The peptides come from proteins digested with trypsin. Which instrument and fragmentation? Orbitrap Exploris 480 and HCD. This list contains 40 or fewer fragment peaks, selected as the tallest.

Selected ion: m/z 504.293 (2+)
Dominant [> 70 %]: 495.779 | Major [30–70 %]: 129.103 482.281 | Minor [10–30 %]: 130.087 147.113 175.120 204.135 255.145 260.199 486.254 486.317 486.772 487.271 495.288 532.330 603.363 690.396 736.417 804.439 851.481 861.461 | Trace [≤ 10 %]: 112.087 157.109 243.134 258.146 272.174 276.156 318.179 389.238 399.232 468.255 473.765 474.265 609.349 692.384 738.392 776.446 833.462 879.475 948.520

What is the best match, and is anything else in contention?
RLYVASNGK
Match probability: 90%
Also possible: none in contention

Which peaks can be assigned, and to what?
112.087 Imm-R-NH3
129.103 y1-H2O
130.087 y1-NH3
147.113 y1
204.135 y2
258.146 int VAS
318.179 y3
495.779 precursor-NH3++
532.330 b4
603.363 b5
690.396 b6
776.446 a7
804.439 b7
833.462 y8-H2O
861.461 b8
Probable co-eluting peptide: RIEVHTPR, charge 2, m/z 504.29; its peaks: y1 175.120, y2 272.174, y5 609.349, b6 736.417, y6 738.392, y7 851.481